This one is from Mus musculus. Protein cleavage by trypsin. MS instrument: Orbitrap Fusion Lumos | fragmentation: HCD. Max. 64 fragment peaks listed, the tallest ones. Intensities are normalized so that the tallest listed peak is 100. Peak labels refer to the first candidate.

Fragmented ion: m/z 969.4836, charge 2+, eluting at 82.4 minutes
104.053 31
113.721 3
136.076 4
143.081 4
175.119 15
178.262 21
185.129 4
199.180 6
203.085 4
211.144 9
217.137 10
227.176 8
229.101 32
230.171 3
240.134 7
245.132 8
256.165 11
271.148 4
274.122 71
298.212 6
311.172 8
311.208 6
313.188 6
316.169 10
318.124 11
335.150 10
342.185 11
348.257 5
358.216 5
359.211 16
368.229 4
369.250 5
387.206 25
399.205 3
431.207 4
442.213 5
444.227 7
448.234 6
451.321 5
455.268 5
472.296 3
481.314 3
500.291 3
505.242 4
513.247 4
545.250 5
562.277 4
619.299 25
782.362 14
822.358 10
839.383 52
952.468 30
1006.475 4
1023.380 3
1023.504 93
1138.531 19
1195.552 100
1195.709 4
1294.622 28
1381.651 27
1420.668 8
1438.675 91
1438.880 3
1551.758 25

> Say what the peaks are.
| m/z | ion |
|---|---|
| 104.05 | imm(M) |
| 136.08 | imm(Y) |
| 143.08 | b2 |
| 175.12 | y1 |
| 185.13 | int. AL |
| 199.18 | int. LL-CO |
| 203.09 | int. AM |
| 217.14 | int. ML-CO |
| 227.18 | int. LL |
| 245.13 | int. ML |
| 274.12 | b3 |
| 316.17 | int. AML |
| 318.12 | y2-NH3 |
| 335.15 | y2 |
| 358.22 | int. MLL |
| 359.21 | a4 |
| 387.21 | b4 |
| 431.21 | y3-NH3 |
| 448.23 | y3 |
| 472.30 | a5 |
| 500.29 | b5 |
| 545.25 | y4-NH3 |
| 562.28 | y4 |
| 619.30 | y5 |
| 782.36 | y6 |
| 822.36 | y7-NH3 |
| 839.38 | y7 |
| 952.47 | y8 |
| 1006.48 | y9-NH3 |
| 1023.50 | y9 |
| 1138.53 | y10 |
| 1195.55 | y11 |
| 1294.62 | y12 |
| 1381.65 | y13 |
| 1420.67 | y14-H2O |
| 1438.68 | y14 |
| 1551.76 | y15 |

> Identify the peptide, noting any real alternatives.
AAMLLGSVGDALGYGNIC[Carbamidomethyl]R (99%)

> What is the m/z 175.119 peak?
m/z 175.119 is identified as y1, representing the last residue (R), charge 1+.

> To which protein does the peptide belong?
Inactive ADP-ribosyltransferase ARH2 (Adprhl1, Q8BGK2), residues 6 to 24.

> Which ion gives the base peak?
The annotation at m/z 1195.552 is y11, which stands for the last 11 residues (GDALGYGNICR), charge 1+.

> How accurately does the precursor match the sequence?
By calculation the m/z is 969.4822, which means an error of +1.4 ppm.